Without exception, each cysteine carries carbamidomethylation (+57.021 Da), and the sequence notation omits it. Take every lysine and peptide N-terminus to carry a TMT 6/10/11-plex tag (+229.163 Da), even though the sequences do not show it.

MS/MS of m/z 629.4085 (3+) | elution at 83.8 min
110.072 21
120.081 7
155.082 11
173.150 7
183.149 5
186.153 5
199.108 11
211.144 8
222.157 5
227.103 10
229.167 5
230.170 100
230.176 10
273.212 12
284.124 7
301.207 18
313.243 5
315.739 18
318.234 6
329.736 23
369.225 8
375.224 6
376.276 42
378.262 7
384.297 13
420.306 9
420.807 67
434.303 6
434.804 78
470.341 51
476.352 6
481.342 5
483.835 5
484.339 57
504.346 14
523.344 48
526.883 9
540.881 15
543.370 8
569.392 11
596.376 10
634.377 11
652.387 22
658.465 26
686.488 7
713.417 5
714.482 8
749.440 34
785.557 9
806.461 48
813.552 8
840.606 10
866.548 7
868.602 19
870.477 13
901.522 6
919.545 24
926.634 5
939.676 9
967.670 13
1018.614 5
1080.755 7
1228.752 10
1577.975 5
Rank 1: AKPLVLGPEFK
Conf.: very high
Modifications: only the fixed ones | Intensity explained: 66% | Bonds covered: 10 of 10 | Source protein: N-acetylgalactosaminyltransferase 7 (GALNT7, Q86SF2) | Taxon: Homo sapiens | Neutral mass: 1885.204 Da
Peak labels:
mz,ion
230.17,whole tag
434.80,b4++
484.34,b5++
523.34,y2
806.46,y5
376.28,y1
749.44,y4
658.47,b2
919.55,y6
329.74,b2++
652.39,y3
868.60,b4
301.21,b1
540.88,b6++
967.67,b5
273.21,a1
634.38,y3-H2O
155.08,int(GP)
569.39,b7++
199.11,int(PE-CO)
840.61,a4
1228.75,y9
227.10,int(PE)
939.68,a5
211.14,int(PL)
1080.76,b6
120.08,immonium F
378.26,b3++
284.12,int(GPE)
375.22,y4++
1018.61,y7
183.15,int(PL-CO)

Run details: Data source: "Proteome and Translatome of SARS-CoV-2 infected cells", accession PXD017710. The biological source of the sample is Homo sapiens. Enzymatic digestion was performed using trypsin. Peptides were fragmented with HCD and the spectra were recorded on Q Exactive HF.